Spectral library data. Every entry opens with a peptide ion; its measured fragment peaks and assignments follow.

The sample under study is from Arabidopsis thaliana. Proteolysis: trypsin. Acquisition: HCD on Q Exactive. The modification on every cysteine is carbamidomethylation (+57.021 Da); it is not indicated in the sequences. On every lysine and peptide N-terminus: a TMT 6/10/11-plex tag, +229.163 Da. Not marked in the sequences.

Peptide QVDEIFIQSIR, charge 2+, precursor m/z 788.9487
120.081	210	immonium F
158.093	79	y1-NH3
173.128	66	internal-SI-CO
173.458	126	?
175.119	469	y1
175.156	58	?
188.159	49	?
198.088	43	internal-QS-H2O
201.123	45	internal-SI
216.097	34	internal-QS
230.170	593	cleaved tag
233.164	43	internal-IF-CO
242.150	43	internal-IQ
247.195	63	?
261.158	38	internal-IF
271.177	82	y2-NH3
288.201	74	y2
311.170	58	?
330.233	262	a1
344.146	33	internal-VDE
357.227	41	y3-H2O
358.229	658	b1
375.233	91	y3
389.218	37	internal-FIQ
429.301	100	a2
457.295	204	b2
468.256	35	?
481.261	45	?
486.271	57	y4-NH3
503.295	89	y4
505.229	41	internal-DEIF
571.322	49	?
572.323	579	b3
616.376	77	y5
673.370	67	a4
700.366	37	?
701.366	607	b4
763.443	184	y6
767.933	42	?
779.943	175	precursor-H2O++
780.438	366	precursor-NH3++
786.460	87	?
814.450	636	b5
876.529	251	y7
917.523	34	?
933.521	85	a6
960.516	56	?
961.517	787	b6
987.565	56	y8-H2O
1005.571	766	y8
1046.611	41	a7
1074.603	306	b7
1120.596	397	y9
1202.662	143	b8
1219.665	534	y10
1271.686	84	b9-H2O
1289.698	60	b9
1330.709	67	?
1347.719	188	?
1385.747	39	b10-NH3
1401.724	93	?
1402.746	168	?
1418.759	356	?
1419.761	999	?
Probability: 0.99

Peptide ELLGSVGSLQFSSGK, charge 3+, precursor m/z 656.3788
110.071	451	?
120.081	444	immonium F
169.132	99	?
173.443	216	?
173.463	286	?
230.170	625	cleaved tag
242.147	112	?
248.180	160	?
343.252	128	?
376.275	999	y1
433.297	321	y2
447.316	176	?
469.279	122	?
489.359	442	?
501.312	99	?
504.335	376	?
520.329	324	y3
585.381	157	b3
586.379	190	?
591.404	104	?
597.341	108	?
607.361	538	y4
620.868	230	?
626.354	181	?
629.386	237	?
634.868	237	?
635.854	248	?
642.395	123	?
648.837	267	?
675.442	190	?
691.408	137	?
691.900	124	?
698.412	223	?
711.421	297	b5-H2O
714.435	394	?
719.425	118	?
719.918	630	?
720.423	651	?
721.440	138	?
729.431	452	b5
740.481	107	?
754.430	525	y5
769.452	294	?
772.492	614	?
773.496	680	?
811.473	149	?
813.504	322	?
814.508	324	?
828.505	132	b6
882.489	146	y6
885.523	225	b7
886.510	122	?
904.496	166	?
904.993	316	?
906.495	416	?
917.575	142	?
926.591	157	?
927.584	170	?
942.533	139	?
954.547	345	b8-H2O
972.557	317	b8
1055.631	286	?
1056.641	348	?
1272.670	103	?
Probability: 0.99

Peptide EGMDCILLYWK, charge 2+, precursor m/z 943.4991
136.075	167	immonium Y
173.447	772	?
173.466	319	?
185.091	113	?
230.170	889	cleaved tag
248.179	158	?
268.994	116	?
331.217	154	a1
345.191	109	?
359.210	221	b1
375.737	119	?
376.273	999	y1
402.213	122	?
406.902	110	?
406.965	121	?
416.230	240	b2
473.331	127	?
505.311	150	?
562.351	874	y2
569.814	112	?
600.389	121	?
628.387	350	?
661.420	234	?
662.297	475	b4
697.402	152	?
715.415	395	?
719.426	118	?
719.892	111	?
725.422	515	y3
726.410	113	?
794.317	112	?
805.466	114	?
822.329	388	b5
828.499	203	?
838.497	243	y4
884.468	148	?
887.079	124	?
892.501	203	?
897.519	116	?
898.852	113	?
907.417	162	a6
934.959	129	?
935.404	477	b6
951.576	241	y5
959.536	142	?
1001.482	124	?
1007.541	173	?
1008.560	118	?
1017.496	188	?
1037.947	115	?
1048.490	707	b7
1065.681	127	?
1074.573	539	?
1075.553	278	?
1130.575	171	?
1135.571	131	?
1161.569	383	b8
1162.586	256	?
1224.687	214	y7
1267.508	118	?
1318.239	112	?
1324.620	294	b9
1729.841	177	?
1740.627	114	?
Probability: 0.99

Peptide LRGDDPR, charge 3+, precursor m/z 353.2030
110.071	140	?
112.086	23	immonium R-NH3
115.085	22	?
133.060	80	?
140.081	93	?
157.106	31	y1-H2O
157.124	22	?
158.092	83	y1-NH3
173.128	110	?
173.456	52	?
175.119	688	y1
188.158	25	?
198.630	23	?
207.122	25	?
213.122	27	?
230.170	303	cleaved tag
247.194	34	?
248.180	81	?
250.182	61	b2++
254.160	50	y2-H2O
255.144	148	y2-NH3
264.692	33	?
270.687	32	?
272.171	999	y2
278.690	27	b3++
280.218	65	?
281.095	22	?
287.202	32	?
287.696	33	?
289.204	33	?
294.214	28	?
300.212	310	?
305.899	25	?
306.235	162	?
306.680	47	?
315.263	45	?
315.566	93	?
335.703	29	?
336.205	503	b4++
343.255	78	b1
344.713	24	?
357.726	254	?
360.280	92	?
376.274	126	?
380.285	27	?
384.273	114	?
393.603	29	?
393.718	202	b5++
394.278	24	?
427.154	28	?
442.292	21	?
482.328	60	b2-NH3
487.305	30	?
496.842	44	?
497.341	60	?
504.332	55	?
513.275	28	?
514.274	84	?
539.352	63	b3-NH3
556.319	24	?
557.323	75	?
628.301	22	?
629.302	94	?
654.376	75	b4-NH3
Probability: 0.95